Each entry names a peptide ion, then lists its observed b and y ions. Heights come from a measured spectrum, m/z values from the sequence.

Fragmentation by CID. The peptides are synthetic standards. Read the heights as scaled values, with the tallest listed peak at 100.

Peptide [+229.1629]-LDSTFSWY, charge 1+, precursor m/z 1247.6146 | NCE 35
458.281 <44> b2
545.313 <15> b3
602.261 <8> y4
646.361 <36> b4
793.429 <66> b5
880.461 <100> b6
1066.541 <72> b7

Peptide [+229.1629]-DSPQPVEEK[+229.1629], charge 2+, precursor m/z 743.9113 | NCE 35
345.197 <52> b1
376.276 <49> y1
432.229 <41> b2
479.774 <1> y6++
505.318 <45> y2
528.300 <3> y7++
529.282 <3> b3
571.816 <1> y8++
634.361 <33> y3
657.341 <70> b4
733.429 <1> y4
754.393 <3> b5
830.482 <100> y5
853.462 <26> b6
958.541 <4> y6
982.504 <30> b7
1055.593 <87> y7
1111.547 <42> b8
1142.625 <71> y8

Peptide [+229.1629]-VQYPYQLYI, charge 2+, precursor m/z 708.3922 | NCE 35
295.165 <32> y2
408.249 <14> y3
457.297 <9> b2
536.308 <9> y4
620.361 <55> b3
699.371 <100> y5
796.424 <23> y6
880.477 <14> b5
959.487 <9> y7
1008.535 <32> b6
1121.619 <86> b7

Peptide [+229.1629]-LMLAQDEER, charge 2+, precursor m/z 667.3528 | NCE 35
304.162 <22> y2
338.648 <1> y5++
343.254 <27> b1
374.167 <2> y6++
430.709 <2> y7++
433.204 <61> y3
474.295 <33> b2
496.229 <1> y8++
548.231 <8> y4
587.379 <35> b3
676.290 <5> y5
747.327 <34> y6
786.474 <18> b5
860.411 <31> y7
901.501 <100> b6
991.451 <56> y8
1030.544 <41> b7
1159.587 <48> b8

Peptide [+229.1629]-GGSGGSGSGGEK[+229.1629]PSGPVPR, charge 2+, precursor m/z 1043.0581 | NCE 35
431.245 <9> b3
468.293 <5> y4
488.267 <9> b4
525.314 <9> y5
545.288 <8> b5
598.353 <1> y9++
612.346 <7> y6
626.864 <3> y10++
632.320 <14> b6
655.375 <4> y11++
688.862 <14> b12++
689.342 <8> b7
698.891 <10> y12++
709.399 <58> y7
727.402 <3> y13++
737.389 <1> b13++
770.918 <6> y14++
776.374 <6> b8
780.905 <4> b14++
799.428 <8> y15++
809.415 <15> b15++
827.939 <13> y16++
833.395 <8> b9
857.942 <5> b16++
871.455 <10> y17++
890.417 <9> b10
899.966 <9> y18++
907.476 <51> b17++
956.002 <33> b18++
1019.459 <100> b11
1066.657 <72> y8
1195.700 <13> y9
1252.721 <6> y10
1309.743 <13> y11
1376.717 <48> b12
1396.775 <8> y12
1453.796 <10> y13
1473.770 <1> b13
1540.828 <3> y14
1560.802 <4> b14
1597.850 <7> y15
1617.823 <6> b15
1654.871 <5> y16
1741.903 <3> y17
1798.925 <2> y18
1813.944 <10> b17
1910.997 <8> b18

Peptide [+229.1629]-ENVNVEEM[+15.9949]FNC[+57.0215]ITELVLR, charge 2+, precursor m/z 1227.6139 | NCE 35
473.256 <33> b2
572.324 <67> b3
686.367 <100> b4
785.435 <100> b5
914.478 <100> b6
1043.521 <100> b7
1117.603 <33> y9
1264.672 <33> y10
1669.792 <33> y13

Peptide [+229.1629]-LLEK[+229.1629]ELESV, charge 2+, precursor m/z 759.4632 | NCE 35
343.254 <8> b1
456.338 <6> b2
471.823 <6> b4++
536.344 <34> b5++
585.381 <11> b3
592.886 <18> b6++
657.408 <100> b7++
700.924 <38> b8++
933.545 <10> y6
1062.588 <6> y7
1071.681 <1> b5
1175.672 <11> y8
1184.766 <1> b6

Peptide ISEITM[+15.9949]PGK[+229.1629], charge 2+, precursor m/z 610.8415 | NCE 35
330.166 <4> b3
339.196 <1> y4++
376.276 <5> y1
389.720 <3> y5++
433.297 <4> y2
443.250 <4> b4
446.262 <3> y6++
510.783 <5> y7++
530.350 <100> y3
544.298 <4> b5
554.299 <3> y8++
677.385 <13> y4
691.333 <34> b6
778.433 <16> y5
845.407 <2> b8
891.517 <2> y6

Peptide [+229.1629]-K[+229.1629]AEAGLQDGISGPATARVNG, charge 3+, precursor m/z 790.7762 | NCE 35
329.736 <1> b2++
393.217 <2> y8++
394.258 <7> b3++
429.776 <5> b4++
445.252 <1> y4
458.287 <11> b5++
514.829 <15> b6++
516.289 <5> y5
578.858 <26> b7++
587.428 <8> b1
617.337 <5> y6
636.372 <100> b8++
658.465 <3> b2
664.882 <69> b9++
671.839 <3> y14++
688.374 <3> y7
721.424 <50> b10++
728.381 <3> y15++
756.892 <5> y16++
764.940 <30> b11++
842.448 <27> y9
858.545 <2> b4
877.496 <4> b14++
915.566 <4> b5
928.020 <3> b15++
929.480 <54> y10
963.538 <2> b16++
1028.651 <7> b6
1041.589 <2> b17++
1042.564 <6> y11
1091.123 <1> b18++
1099.585 <31> y12
1156.709 <3> b7
1214.612 <8> y13
1271.736 <2> b8
1328.757 <2> b9
1342.671 <4> y14
1441.842 <1> b10
1583.814 <1> y17

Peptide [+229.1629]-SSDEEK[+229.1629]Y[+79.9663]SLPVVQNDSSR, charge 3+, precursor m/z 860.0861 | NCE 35
317.202 <3> b1
349.183 <20> y3
404.234 <2> b2
464.210 <3> y4
501.254 <5> y9++
519.261 <39> b3
567.806 <9> b6++
578.253 <8> y5
648.304 <11> b4
689.321 <16> b7++
706.311 <13> y6
722.827 <2> y12++
732.837 <20> b8++
777.346 <11> b5
789.379 <46> b9++
805.380 <25> y7
837.905 <21> b10++
887.439 <27> b11++
901.456 <19> y13++
904.448 <4> y8
936.973 <18> b12++
965.977 <3> y14++
1001.003 <5> b13++
1001.501 <100> y9
1030.499 <18> y15++
1058.024 <4> b14++
1088.012 <4> y16++
1114.585 <9> y10
1115.538 <40> b15++
1131.528 <7> y17++
1134.604 <3> b6
1159.054 <2> b16++
1201.617 <12> y11
1202.570 <14> b17++
1444.647 <3> y12
1577.750 <5> b9

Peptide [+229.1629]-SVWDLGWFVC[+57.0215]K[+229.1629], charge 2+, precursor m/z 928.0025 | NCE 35
317.202 <12> b1
376.276 <12> y1
416.271 <17> b2
536.306 <32> y2
602.350 <9> b3
635.375 <26> y3
717.377 <100> b4
720.371 <1> y9++
782.443 <59> y4
830.461 <24> b5
887.482 <34> b6
968.523 <16> y5
1025.544 <42> y6
1073.562 <20> b7
1138.628 <79> y7
1220.630 <16> b8
1253.655 <20> y8
1319.699 <15> b9
1439.734 <24> y9
1479.729 <5> b10
1538.803 <6> y10

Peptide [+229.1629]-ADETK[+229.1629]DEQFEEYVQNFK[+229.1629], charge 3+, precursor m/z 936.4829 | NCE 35
376.276 <4> y1
643.335 <4> y8++
1081.562 <7> y13++
1086.031 <100> b14++
1118.609 <43> b6
1132.086 <43> y14++
1143.052 <75> b15++
1156.620 <86> y7
1196.607 <61> y15++
1247.652 <18> b7
1254.121 <21> y16++
1285.663 <46> y8
1375.711 <14> b8
1432.731 <36> y9
1522.779 <7> b9
1560.790 <21> y10
1651.822 <11> b10
1689.832 <64> y11
1780.864 <11> b11
1804.859 <7> y12
1943.927 <7> b12

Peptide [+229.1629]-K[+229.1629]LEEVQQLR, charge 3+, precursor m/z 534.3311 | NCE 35
175.119 <21> y1
272.664 <2> y4++
288.203 <3> y2
294.218 <21> b1++
350.760 <16> b2++
415.281 <53> b3++
416.262 <23> y3
479.802 <89> b4++
507.783 <3> y8++
544.320 <12> y4
587.428 <4> b1
593.366 <61> b6++
643.389 <50> y5
657.395 <100> b7++
700.512 <10> b2
713.937 <48> b8++
772.431 <24> y6
829.555 <1> b3
901.474 <11> y7
958.597 <3> b4
1014.558 <10> y8
1057.666 <3> b5
1185.724 <2> b6

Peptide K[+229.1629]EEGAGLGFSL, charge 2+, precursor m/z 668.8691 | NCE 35
219.134 <4> y2
366.202 <4> y3
401.219 <2> b6++
423.224 <5> y4
457.761 <5> b7++
486.272 <13> b8++
487.308 <9> b2
536.308 <6> y5
559.806 <75> b9++
593.329 <15> y6
603.322 <100> b10++
616.350 <9> b3
673.372 <1> b4
721.388 <6> y8
744.409 <15> b5
801.430 <7> b6
850.430 <4> y9
914.514 <33> b7
971.536 <12> b8
979.473 <1> y10
1118.604 <6> b9